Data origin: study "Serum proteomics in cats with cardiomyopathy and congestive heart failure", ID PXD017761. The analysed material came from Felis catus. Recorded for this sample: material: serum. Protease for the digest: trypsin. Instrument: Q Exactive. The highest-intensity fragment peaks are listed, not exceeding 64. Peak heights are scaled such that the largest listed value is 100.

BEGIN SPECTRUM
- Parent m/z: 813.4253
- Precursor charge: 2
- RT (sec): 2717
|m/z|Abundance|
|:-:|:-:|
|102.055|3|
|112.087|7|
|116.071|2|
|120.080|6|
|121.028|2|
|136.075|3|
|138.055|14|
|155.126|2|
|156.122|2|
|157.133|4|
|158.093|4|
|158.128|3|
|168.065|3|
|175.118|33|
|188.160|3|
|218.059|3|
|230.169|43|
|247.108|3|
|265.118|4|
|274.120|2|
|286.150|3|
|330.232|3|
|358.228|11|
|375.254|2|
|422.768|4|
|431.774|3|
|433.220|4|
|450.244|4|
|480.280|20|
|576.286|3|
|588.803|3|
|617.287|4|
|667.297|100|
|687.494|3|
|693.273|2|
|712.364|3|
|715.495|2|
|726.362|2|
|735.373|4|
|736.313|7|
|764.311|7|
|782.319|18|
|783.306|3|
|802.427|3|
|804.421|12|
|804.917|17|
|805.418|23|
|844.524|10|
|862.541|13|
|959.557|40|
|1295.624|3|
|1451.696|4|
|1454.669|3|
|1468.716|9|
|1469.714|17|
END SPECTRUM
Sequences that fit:
  (tmt)-QK(tmt)EN(deam)GC(cam)FQR | confident
Molecular formula: C63[13C]8H114N18[15N]2O21S
Precursor error: -2.3 ppm
Intensity explained: 73%
Protein match: Pregnancy zone protein-like (PZP, A0ABI7YCX2)
Taxon: Felis catus
Precursor neutral mass: 1624.836 Da
Residues whose order the peaks leave open: G5-C6, F7-Q8
Fragment assignments: 667.297 -> y5 | 230.169 -> cleaved tag | 959.557 -> b4 | 175.118 -> y1 | 805.418 -> precursor-NH3^2+ 13C | 480.280 -> b4^2+ | 782.319 -> y6 | 804.917 -> precursor-NH3^2+ | 804.421 -> precursor-H2O^2+ | 358.228 -> b1 | 844.524 -> b3 | 112.087 -> imm(R-NH3) | 120.080 -> imm(F) | 158.093 -> y1-NH3 | 433.220 -> y3-NH3 | 450.244 -> y3 | 330.232 -> a1 | 102.055 -> imm(E) | 218.059 -> int. GC(cam) | 286.150 -> y2-NH3 | 588.803 -> b6^2+ | 687.494 -> a2 | 715.495 -> b2 | 726.362 -> b8^2+